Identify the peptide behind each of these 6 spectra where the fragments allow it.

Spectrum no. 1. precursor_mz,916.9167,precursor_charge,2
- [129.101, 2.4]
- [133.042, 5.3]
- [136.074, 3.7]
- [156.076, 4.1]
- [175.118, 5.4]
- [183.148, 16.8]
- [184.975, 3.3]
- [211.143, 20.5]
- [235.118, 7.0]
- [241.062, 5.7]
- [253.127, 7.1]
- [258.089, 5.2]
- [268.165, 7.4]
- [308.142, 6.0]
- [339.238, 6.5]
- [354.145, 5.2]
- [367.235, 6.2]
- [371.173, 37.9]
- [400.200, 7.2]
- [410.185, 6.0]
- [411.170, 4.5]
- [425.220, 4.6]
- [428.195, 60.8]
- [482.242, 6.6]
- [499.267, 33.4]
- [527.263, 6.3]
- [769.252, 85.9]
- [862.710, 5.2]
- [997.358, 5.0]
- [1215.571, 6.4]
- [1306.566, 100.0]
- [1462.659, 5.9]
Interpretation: C(+57.02)PLGVPLVLDGC(+57.02)GC(+57.02)C(+57.02)R, probability 90%
Theoretical neutral mass: 1831.8202 Da; Precursor error: -0.7 ppm; Cleavages seen: 7 of 15; Precursor neutral mass: 1831.819 Da
Annotation: a_1 at 133.04, y_1 at 175.12, internal-PL-CO at 183.15, internal-PL at 211.14, b_2 at 258.09, internal-PLG at 268.17, internal-PLGV at 367.24, b_3 at 371.17, a_4 at 400.20, b_4-H2O at 410.19, b_4 at 428.20, a_5 at 499.27, b_5 at 527.26, y_6 at 769.25, y_8 at 997.36, y_11 at 1306.57, y_13 at 1462.66

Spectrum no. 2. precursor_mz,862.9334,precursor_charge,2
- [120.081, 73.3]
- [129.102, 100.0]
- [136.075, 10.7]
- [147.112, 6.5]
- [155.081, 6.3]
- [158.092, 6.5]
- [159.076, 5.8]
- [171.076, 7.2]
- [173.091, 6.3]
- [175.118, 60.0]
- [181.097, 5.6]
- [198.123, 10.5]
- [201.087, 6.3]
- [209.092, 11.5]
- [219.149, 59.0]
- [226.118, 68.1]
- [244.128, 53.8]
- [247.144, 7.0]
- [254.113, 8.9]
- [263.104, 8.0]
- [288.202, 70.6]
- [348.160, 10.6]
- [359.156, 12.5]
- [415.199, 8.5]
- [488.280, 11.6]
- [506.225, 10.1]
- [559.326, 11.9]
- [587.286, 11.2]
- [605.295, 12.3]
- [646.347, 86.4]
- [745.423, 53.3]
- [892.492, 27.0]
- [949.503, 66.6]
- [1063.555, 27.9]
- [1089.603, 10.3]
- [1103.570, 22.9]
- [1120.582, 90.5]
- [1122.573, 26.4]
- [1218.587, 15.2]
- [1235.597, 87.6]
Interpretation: VFDKDGNGFVSAAELR, probability 99%
Theoretical neutral mass: 1723.8529 Da; Precursor error: -0.4 ppm; Cleavages seen: 12 of 15; Precursor neutral mass: 1723.852 Da
Annotation: immonium F at 120.08, y_1-NH3 at 158.09, internal-SA at 159.08, internal-AE-CO at 173.09, y_1 at 175.12, internal-AE at 201.09, a_2 at 219.15, internal-DK at 244.13, b_2 at 247.14, internal-FD at 263.10, y_2 at 288.20, internal-DKD at 359.16, y_4 at 488.28, internal-FDKD at 506.23, y_5 at 559.33, b_5-H2O at 587.29, b_5 at 605.30, y_6 at 646.35, y_7 at 745.42, y_8 at 892.49, y_9 at 949.50, y_10 at 1063.56, y_11-NH3 at 1103.57, y_11 at 1120.58, y_12-NH3 at 1218.59, y_12 at 1235.60

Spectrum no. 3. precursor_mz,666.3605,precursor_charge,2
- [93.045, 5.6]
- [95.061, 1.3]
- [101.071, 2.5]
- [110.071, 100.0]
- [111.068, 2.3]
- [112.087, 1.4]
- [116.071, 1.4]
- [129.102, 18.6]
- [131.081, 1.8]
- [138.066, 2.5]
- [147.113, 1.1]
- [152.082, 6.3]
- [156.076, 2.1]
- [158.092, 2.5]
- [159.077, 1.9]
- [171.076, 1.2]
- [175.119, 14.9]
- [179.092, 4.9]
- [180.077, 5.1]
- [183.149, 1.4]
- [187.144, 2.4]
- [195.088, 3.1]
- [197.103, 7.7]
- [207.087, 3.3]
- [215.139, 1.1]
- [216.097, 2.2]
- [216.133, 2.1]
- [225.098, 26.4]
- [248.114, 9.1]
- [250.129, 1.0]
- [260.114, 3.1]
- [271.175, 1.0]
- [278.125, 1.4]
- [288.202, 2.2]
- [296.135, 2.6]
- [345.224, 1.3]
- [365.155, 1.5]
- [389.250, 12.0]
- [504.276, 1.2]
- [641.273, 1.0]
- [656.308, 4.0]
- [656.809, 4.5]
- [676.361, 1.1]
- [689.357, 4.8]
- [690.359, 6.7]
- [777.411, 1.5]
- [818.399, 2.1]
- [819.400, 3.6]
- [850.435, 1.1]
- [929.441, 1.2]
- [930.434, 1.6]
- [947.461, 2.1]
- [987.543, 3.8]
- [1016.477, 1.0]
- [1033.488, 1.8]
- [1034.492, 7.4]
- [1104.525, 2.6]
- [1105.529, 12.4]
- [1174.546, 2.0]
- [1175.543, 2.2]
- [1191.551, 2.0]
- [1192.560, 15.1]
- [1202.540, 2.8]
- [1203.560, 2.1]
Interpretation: ESKPLTAQQTTK, probability 80%
Precursor neutral mass: 1330.706 Da
Annotation: immonium Q at 101.07, y_1-H2O at 129.10, y_1 at 147.11, y_6 at 676.36, y_7 at 777.41, y_9 at 987.54
Probably mixed in: HSASQEGQDTIR, 2+, precursor 664.81. Ions: y_1 at 175.12, b_2 at 225.10, y_2 at 288.20, b_3 at 296.14, y_3 at 389.25, y_4 at 504.28, y_6 at 689.36, y_7 at 818.40, y_9 at 1033.49, y_10 at 1104.53

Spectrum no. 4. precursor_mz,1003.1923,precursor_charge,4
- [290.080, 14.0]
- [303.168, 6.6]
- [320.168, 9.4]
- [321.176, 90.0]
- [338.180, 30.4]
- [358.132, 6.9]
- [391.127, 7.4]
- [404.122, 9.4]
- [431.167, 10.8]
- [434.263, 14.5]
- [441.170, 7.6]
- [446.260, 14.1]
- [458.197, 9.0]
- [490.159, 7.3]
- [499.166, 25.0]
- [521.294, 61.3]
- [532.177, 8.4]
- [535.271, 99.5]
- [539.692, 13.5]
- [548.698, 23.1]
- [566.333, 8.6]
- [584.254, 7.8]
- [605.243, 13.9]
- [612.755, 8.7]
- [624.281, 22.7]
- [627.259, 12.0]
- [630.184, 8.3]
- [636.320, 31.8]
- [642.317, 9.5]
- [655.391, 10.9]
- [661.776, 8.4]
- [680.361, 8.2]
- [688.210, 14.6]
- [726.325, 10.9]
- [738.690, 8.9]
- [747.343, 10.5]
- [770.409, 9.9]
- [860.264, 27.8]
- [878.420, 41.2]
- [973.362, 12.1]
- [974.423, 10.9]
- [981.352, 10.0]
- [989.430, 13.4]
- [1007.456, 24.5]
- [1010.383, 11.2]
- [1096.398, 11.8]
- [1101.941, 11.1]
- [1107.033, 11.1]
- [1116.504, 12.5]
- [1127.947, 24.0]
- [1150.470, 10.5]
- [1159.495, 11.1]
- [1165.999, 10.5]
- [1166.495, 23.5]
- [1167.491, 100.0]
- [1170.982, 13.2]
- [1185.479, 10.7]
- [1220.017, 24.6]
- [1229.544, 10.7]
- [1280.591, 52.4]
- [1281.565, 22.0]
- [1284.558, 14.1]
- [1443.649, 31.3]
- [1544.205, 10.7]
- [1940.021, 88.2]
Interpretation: VHTEC(+57.02)C(+57.02)HGDLLEC(+57.02)ADDRADLAKYIC(+57.02)ENQDSISSK, probability 99%
Theoretical neutral mass: 4008.7347 Da; Precursor error: +1.4 ppm; Cleavages seen: 18 of 33; Precursor neutral mass: 4008.740 Da
Annotation: internal-EC(+57.02) at 290.08, y_3-H2O at 303.17, b_3-H2O at 320.17, y_3 at 321.18, b_3 at 338.18, internal-TEC(+57.02) at 391.13, internal-C(+57.02)EN at 404.12, y_4 at 434.26, internal-ADDR at 458.20, y_5 at 521.29, b_9-H2O^2 at 539.69, b_9^2 at 548.70, y_10^2 at 584.25, b_10^2 at 605.24, b_5 at 627.26, y_6 at 636.32, b_11^2 at 661.78, y_7-NH3 at 747.34, y_8 at 878.42, b_8 at 981.35, y_9 at 1007.46, b_9 at 1096.40, y_19^2 at 1107.03, b_19^2 at 1127.95, y_10-NH3 at 1150.47, y_10 at 1167.49, b_21^2 at 1220.02, y_11 at 1280.59, y_12 at 1443.65

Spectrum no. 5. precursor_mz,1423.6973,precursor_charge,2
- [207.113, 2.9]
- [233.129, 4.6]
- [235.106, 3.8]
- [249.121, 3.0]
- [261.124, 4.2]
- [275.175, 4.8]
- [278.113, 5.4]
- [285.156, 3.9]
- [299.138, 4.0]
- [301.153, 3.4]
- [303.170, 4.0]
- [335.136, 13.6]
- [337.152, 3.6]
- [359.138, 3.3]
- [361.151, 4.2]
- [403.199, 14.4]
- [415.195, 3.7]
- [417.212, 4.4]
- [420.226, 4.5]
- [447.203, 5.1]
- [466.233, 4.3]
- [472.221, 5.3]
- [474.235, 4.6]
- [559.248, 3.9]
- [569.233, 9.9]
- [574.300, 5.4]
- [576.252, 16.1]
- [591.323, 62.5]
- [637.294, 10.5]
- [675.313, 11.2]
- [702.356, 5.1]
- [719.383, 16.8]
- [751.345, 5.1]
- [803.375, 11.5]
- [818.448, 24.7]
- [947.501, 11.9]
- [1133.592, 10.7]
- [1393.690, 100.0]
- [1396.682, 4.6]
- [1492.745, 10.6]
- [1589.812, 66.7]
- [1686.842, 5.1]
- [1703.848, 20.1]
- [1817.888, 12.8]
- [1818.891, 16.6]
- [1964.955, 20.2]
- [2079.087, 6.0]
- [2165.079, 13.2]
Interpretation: AYYNGISLFNNPVPYWEVQPATFR, probability 99%
Theoretical neutral mass: 2845.3864 Da; Precursor error: -2.2 ppm; Cleavages seen: 13 of 23; Precursor neutral mass: 2845.380 Da
Annotation: a_2 at 207.11, internal-PY-CO at 233.13, b_2 at 235.11, internal-TF at 249.12, internal-PY at 261.12, internal-YN at 278.11, internal-NGI at 285.16, internal-YNG at 335.14, internal-WEV at 415.20, internal-PATF at 417.21, internal-PYW at 447.20, b_5 at 569.23, y_5-NH3 at 574.30, y_5 at 591.32, internal-PYWEV at 675.31, y_6-NH3 at 702.36, y_6 at 719.38, b_7-H2O at 751.35, internal-PYWEVQ at 803.38, y_7 at 818.45, y_8 at 947.50, y_11 at 1393.69, y_12 at 1492.75, y_13 at 1589.81, y_14-NH3 at 1686.84, y_14 at 1703.85, y_15 at 1817.89, y_15+i at 1818.89, y_16 at 1964.96, y_18 at 2165.08

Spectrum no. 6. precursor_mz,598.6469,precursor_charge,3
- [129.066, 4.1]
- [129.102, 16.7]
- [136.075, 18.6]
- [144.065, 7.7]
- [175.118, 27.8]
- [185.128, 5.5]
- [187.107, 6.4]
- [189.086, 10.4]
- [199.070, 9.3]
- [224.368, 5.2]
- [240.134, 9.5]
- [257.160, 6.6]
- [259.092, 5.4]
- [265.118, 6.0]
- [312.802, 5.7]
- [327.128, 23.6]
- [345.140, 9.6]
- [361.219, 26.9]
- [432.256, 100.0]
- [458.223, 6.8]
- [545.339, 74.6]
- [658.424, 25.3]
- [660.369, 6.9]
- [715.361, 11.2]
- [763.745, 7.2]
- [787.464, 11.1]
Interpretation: DTQLKEYEELLASVR, probability 99%
Theoretical neutral mass: 1792.9207 Da; Precursor error: -1.0 ppm; Cleavages seen: 9 of 14; Precursor neutral mass: 1792.919 Da
Annotation: immonium Y at 136.08, y_1 at 175.12, internal-LA at 185.13, internal-SV at 187.11, a_2 at 189.09, b_2-H2O at 199.07, y_2-NH3 at 257.16, internal-EE at 259.09, b_3-H2O at 327.13, b_3 at 345.14, y_3 at 361.22, y_4 at 432.26, b_4 at 458.22, y_5 at 545.34, y_6 at 658.42, b_6 at 715.36, y_7 at 787.46

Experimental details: Organism of origin: Homo sapiens. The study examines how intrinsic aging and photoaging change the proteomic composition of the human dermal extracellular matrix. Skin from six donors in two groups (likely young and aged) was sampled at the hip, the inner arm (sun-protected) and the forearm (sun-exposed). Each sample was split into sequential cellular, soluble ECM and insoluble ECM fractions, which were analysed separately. Digestion protease: trypsin. The data come from LTQ Orbitrap Velos.